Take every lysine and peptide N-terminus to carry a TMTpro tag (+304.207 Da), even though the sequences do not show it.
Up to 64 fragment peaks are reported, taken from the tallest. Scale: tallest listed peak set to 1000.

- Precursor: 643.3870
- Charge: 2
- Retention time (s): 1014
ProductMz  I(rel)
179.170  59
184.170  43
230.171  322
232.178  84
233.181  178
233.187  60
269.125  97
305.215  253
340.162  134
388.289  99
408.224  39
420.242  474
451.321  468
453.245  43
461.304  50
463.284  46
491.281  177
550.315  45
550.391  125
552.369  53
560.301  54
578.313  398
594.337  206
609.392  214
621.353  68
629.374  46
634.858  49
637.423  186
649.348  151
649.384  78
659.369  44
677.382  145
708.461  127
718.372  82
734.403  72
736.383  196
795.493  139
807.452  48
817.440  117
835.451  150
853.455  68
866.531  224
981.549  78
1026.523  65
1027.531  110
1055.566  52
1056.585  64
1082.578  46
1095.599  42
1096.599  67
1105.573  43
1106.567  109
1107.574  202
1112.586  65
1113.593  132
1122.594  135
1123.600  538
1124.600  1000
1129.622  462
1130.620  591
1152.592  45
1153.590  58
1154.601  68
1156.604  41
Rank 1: DASASVK - 0.55; or DASVGTK - 0.45
More than one sequence is compatible with the scan.
Neutral mass: 1284.759 Da
Peak labels, taking the likeliest candidate:
451.321: y1
550.391: y2
637.423: y3
708.461: y4
795.493: y5
866.531: y6
420.242: b1
491.281: b2
578.313: b3
649.348: b4
736.383: b5
835.451: b6
560.301: b3-18
718.372: b5-18
817.440: b6-18
463.284: a2
550.315: a3
621.353: a4
807.452: a6
305.215: whole tag

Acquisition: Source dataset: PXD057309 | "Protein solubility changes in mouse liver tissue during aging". Sampled organism(s): Mus musculus. The sample: run type: fraction series; material: liver; fraction: 31. The digest was prepared with trypsin. Run on Orbitrap Exploris 480, fragmented with HCD.